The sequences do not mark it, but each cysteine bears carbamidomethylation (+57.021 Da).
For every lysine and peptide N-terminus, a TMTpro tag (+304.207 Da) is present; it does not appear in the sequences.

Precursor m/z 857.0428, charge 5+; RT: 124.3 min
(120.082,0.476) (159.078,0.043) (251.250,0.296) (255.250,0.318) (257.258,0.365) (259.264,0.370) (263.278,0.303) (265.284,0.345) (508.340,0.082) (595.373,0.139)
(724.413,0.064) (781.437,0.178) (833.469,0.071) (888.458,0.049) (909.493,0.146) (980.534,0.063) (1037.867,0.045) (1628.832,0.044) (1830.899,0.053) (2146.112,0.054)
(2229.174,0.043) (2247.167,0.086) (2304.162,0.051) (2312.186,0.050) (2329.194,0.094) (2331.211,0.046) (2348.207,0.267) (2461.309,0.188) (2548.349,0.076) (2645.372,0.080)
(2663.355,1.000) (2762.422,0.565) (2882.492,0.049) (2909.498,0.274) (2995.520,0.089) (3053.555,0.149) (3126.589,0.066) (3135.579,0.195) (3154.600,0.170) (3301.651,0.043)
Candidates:
* NVLSDSRPASSSRPGASTATTISDVFSGTFAGAGESGK (strong)
Modified residues: only the fixed ones; Molecular formula: C169[13C]14H296N48[15N]4O65; Intensity explained: 62%; Cleavages seen: 17 of 37; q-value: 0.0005; Source protein: Coronin (Coro1b, G3I3Z5); Position in protein: 410-447; Protein's organism: Cricetulus griseus; Observed mass: 4280.178 Da; Stretches of unproven order: N1-D5, S6-A19, S27-G28, G32-A33, G37-K38
Fragment assignments: {"b24": 2663.355, "b25": 2762.422, "imm. F": 120.082, "b26": 2909.498, "b21": 2348.207, "b22": 2461.309, "y5": 781.437, "b29": 3154.600, "b28": 3053.555, "y7": 909.493, "y3": 595.373, "b20": 2247.167, "y2": 508.340, "b24-H2O": 2645.372, "b23": 2548.349, "b5": 833.469, "a29": 3126.589, "y4": 724.413, "y8": 980.534, "b19": 2146.112, "b24+++": 888.458, "b21-NH3": 2331.211, "b20-H2O": 2229.174, "int. AS": 159.078, "b30": 3301.651}

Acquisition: Source species: Cricetulus griseus. Recorded for this sample: run type: fraction series; strain: CHO-K1 GS; material: cells; extract: tryptic peptides, high pH reversed-phase fraction; fraction: fraction 4. Digestion protease: trypsin. Data acquired on timsTOF Pro.